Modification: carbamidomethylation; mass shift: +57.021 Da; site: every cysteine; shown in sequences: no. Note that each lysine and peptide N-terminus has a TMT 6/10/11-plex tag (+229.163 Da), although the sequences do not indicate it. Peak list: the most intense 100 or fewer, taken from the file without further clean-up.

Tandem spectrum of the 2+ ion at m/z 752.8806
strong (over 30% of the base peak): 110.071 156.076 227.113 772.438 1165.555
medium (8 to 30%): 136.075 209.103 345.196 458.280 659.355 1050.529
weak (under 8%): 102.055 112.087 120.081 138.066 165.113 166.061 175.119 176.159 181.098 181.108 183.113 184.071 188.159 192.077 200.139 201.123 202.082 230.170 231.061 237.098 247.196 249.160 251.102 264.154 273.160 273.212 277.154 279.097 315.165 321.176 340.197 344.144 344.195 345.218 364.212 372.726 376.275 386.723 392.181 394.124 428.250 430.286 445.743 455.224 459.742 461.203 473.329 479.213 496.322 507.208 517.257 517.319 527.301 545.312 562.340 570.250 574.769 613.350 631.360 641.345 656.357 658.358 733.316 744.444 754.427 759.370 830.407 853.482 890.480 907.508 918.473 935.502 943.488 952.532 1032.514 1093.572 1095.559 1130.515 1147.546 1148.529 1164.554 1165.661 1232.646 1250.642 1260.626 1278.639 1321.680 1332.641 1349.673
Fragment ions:
mz,ion
156.076,y1
227.113,y2
340.197,y3
455.224,y4
570.250,y5
733.316,y6
345.196,b1
458.280,b2
545.312,b3
659.355,b4
772.438,b5
935.502,b6
1050.529,b7
1165.555,b8
1278.639,b9
1349.673,b10
138.066,y1-H2O
209.103,y2-H2O
527.301,b3-H2O
641.345,b4-H2O
918.473,b6-NH3
1032.514,b7-H2O
1147.546,b8-H2O
1148.529,b8-NH3
1260.626,b9-H2O
1332.641,b10-NH3
430.286,a2
517.319,a3
631.360,a4
744.444,a5
907.508,a6
1250.642,a9
1321.680,a10
183.113,int(IS-H2O)
184.071,int(SN-H2O)
201.123,int(IS)
202.082,int(SN)
231.061,int(DD)
249.160,int(LY-CO)
251.102,int(YD-CO)
277.154,int(LY)
279.097,int(YD)
315.165,int(ISN)
344.144,int(DDI)
392.181,int(LYD)
394.124,int(YDD)
428.250,int(ISNL)
507.208,int(LYDD)
110.071,immonium H
136.075,immonium Y
230.170,intact tag
Candidates, best first:
1. DISNLYDDIAH	99%
Modified residues: only the fixed ones
Formula: C63[13C]4H102N15[15N]O23
Calculated mass: 1503.7408 Da
Mass error: +3.9 ppm
Cleavages seen: 10 of 10
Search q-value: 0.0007
Precursor neutral mass: 1503.747 Da
Peptide ends: one end was not made by the enzyme
Order not fixed by the main ion series: none

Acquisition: The origin of the sample is Nematostella vectensis. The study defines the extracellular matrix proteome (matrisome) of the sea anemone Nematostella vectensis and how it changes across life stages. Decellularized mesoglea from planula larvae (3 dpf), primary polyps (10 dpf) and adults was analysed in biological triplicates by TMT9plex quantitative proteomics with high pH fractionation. The proteins had been digested by trypsin. Instrument = Q Exactive.